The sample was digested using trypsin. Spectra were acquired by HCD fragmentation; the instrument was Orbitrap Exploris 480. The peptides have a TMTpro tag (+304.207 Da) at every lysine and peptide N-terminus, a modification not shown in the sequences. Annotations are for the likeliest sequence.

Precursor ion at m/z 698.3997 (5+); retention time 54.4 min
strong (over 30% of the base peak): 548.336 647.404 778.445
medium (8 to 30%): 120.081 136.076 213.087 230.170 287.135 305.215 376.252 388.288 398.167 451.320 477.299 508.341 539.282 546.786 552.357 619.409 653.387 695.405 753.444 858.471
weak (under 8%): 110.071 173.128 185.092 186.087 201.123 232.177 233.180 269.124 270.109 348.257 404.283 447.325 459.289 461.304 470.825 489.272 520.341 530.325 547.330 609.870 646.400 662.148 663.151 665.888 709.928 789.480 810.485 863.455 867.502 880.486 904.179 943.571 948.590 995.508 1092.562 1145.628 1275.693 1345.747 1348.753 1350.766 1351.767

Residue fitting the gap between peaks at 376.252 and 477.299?
Between the peaks lies a gap of 101.047, matching threonine (T), for which the residue mass is 101.048.

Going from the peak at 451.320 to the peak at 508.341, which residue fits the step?
With a residue mass of 57.021, glycine (G) matches the gap of 57.021.

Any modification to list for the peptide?
Modifications to report: none.

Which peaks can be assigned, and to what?
451.320 y1, 508.341 y2, 470.825 y3(2+), 552.357 y4(2+), 609.870 y5(2+), 653.387 y6(2+), 709.928 y7(2+), 753.444 y8(2+), 867.502 y10(2+), 904.179 y16(3+), 376.252 b1, 477.299 b2, 548.336 b3, 647.404 b4, 778.445 b5, 459.289 b2-18, 530.325 b3-18, 348.257 a1, 520.341 a3, 619.409 a4, 173.128 int(IS-28), 185.092 int(PD-28), 186.087 int(GQ), 201.123 int(IS), 213.087 int(PD), 270.109 int(PDG), 398.167 int(PDGQ), 695.405 int(FKD), 120.081 Imm-F, 136.076 Imm-Y, 305.215 intact tag

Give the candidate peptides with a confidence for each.
#1 ATAVMPDGQFKDISLSDYKGK, high, 99%

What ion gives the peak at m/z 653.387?
The peak at m/z 653.387 belongs to y6(2+), i.e. the last 6 residues (SDYKGK), charge 2+.